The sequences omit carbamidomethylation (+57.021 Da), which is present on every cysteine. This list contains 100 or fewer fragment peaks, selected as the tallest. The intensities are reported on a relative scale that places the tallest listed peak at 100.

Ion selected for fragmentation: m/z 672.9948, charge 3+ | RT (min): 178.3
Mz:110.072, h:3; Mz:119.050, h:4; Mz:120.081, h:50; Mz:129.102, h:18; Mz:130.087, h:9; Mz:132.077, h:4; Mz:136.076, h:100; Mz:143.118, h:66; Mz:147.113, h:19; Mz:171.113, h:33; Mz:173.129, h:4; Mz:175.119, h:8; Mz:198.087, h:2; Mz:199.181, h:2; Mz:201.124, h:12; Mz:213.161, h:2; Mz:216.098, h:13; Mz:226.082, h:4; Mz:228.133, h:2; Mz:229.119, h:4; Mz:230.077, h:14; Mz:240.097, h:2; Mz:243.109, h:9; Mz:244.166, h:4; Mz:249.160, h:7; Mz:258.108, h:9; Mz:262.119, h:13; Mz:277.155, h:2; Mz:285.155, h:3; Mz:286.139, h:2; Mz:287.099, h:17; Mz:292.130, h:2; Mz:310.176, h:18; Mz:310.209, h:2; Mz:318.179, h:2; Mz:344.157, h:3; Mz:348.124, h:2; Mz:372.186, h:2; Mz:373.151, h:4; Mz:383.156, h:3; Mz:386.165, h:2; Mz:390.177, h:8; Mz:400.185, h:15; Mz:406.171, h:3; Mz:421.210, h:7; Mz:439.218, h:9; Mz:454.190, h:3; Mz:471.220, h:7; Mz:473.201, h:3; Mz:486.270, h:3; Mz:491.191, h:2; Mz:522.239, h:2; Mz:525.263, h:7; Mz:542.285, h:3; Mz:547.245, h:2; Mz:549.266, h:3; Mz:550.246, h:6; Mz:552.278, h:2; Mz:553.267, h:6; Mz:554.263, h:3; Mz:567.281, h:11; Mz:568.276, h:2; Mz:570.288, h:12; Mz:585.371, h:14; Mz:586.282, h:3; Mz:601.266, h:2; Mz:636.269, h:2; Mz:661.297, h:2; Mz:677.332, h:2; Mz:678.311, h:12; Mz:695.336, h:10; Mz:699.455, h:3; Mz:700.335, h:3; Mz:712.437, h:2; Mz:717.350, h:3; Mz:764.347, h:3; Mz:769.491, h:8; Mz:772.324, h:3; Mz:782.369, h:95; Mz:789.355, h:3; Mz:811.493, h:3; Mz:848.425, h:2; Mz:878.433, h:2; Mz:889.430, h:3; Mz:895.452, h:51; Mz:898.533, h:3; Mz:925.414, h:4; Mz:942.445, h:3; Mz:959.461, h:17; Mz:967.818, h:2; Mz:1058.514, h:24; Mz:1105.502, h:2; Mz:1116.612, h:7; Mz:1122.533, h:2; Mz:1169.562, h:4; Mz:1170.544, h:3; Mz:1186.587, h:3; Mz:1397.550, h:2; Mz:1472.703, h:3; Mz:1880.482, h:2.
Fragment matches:
- Imm-F, 120.08
- y1-H2O, 129.10
- y1-NH3, 130.09
- Imm-Y, 136.08
- a2, 143.12
- y1, 147.11
- b2, 171.11
- int(IS-CO), 173.13
- int(SQ-H2O), 198.09
- int(IS), 201.12
- int(SQ), 216.10
- int(ND), 230.08
- int(QE-H2O), 240.10
- int(NQ), 243.11
- int(YI-CO), 249.16
- int(QE), 258.11
- int(FN), 262.12
- int(YI), 277.16
- b3, 285.16
- int(DGL), 286.14
- int(NDG), 287.10
- int(QY), 292.13
- y2, 310.18
- int(GLF), 318.18
- int(SQQ), 344.16
- a4, 372.19
- b4-NH3, 383.16
- int(QQE), 386.17
- int(FNQ), 390.18
- b4, 400.19
- int(NQY), 406.17
- y3-H2O, 421.21
- y3, 439.22
- int(SQQE), 473.20
- y4-H2O, 549.27
- y4-NH3, 550.25
- b6-H2O, 552.28
- b6-NH3, 553.27
- y4, 567.28
- b6, 570.29
- y5-H2O, 677.33
- y5-NH3, 678.31
- y5, 695.34
- b7-NH3, 700.34
- b7, 717.35
- y6, 782.37
- y7-NH3, 878.43
- y7, 895.45
- b9-NH3, 942.45
- b9, 959.46
- y8, 1058.51
- b10-NH3, 1105.50
- b10, 1122.53
- y9-NH3, 1169.56
- y9, 1186.59
First choice: AVNDGLFNQYISQQEYK, 99%
Modifications: none
Elemental formula: C90H133N23O30
Calculated mass: 2015.9589 Da
Observed mass: 2015.963 Da

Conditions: The sample material stems from Homo sapiens. Sample conditions: strain: HEK293T; material: cells; method: Q Exactive, data-dependent MS/MS. Proteins were subjected to digestion with trypsin. The spectra were recorded with HCD fragmentation.